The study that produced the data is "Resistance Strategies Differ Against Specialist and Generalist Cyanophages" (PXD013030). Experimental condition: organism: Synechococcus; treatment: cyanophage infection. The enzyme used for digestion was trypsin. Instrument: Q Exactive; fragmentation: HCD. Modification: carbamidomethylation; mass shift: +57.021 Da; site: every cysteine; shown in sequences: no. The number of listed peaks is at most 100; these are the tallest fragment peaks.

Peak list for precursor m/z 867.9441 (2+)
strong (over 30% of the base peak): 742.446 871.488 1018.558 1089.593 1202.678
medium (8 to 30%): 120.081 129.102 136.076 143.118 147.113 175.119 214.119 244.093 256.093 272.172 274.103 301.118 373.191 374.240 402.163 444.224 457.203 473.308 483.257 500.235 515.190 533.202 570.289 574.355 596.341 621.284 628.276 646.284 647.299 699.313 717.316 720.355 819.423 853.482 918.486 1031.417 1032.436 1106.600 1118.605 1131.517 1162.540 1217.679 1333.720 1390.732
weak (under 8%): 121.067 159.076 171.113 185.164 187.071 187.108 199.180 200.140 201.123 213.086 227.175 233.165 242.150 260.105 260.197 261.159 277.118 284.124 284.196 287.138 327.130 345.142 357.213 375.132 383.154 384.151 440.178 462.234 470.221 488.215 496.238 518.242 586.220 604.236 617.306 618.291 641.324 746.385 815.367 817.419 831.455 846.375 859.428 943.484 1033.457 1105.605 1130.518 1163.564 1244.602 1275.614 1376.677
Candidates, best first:
1. GTDAGMLAFEPATVNIK (99%)
Theoretical neutral mass: 1733.8658 Da
Error: +4.5 ppm
Share of listed intensity explained: 61%
Backbone bonds with an ion: 14 of 16
Neutral mass: 1733.874 Da
Cleavage: one end was not made by the enzyme
Stretches of unproven order: G1-T2, P11-A12
Interpreted peaks: 147.113 is y1 | 260.197 is y2 | 374.240 is y3 | 473.308 is y4 | 574.355 is y5 | 742.446 is y7 | 871.488 is y8 | 1018.558 is y9 | 1089.593 is y10 | 1202.678 is y11 | 1333.720 is y12 | 1390.732 is y13 | 159.076 is b2 | 274.103 is b3 | 345.142 is b4 | 402.163 is b5 | 533.202 is b6 | 646.284 is b7 | 129.102 is y1-H2O | 357.213 is y3-NH3 | 853.482 is y8-H2O | 256.093 is b3-H2O | 327.130 is b4-H2O | 384.151 is b5-H2O | 515.190 is b6-H2O | 628.276 is b7-H2O | 699.313 is b8-H2O | 846.375 is b9-H2O | 618.291 is a7 | 859.428 is parent-NH3^2 | 187.071 is int(DA) | 201.123 is int(TV) | 214.119 is int(VN) | 244.093 is int(DAG) | 260.105 is int(AGM) | 277.118 is int(FE) | 373.191 is int(AGML) | 375.132 is int(DAGM) | 483.257 is int(PATVN) | 596.341 is int(PATVNI) | 120.081 is imm F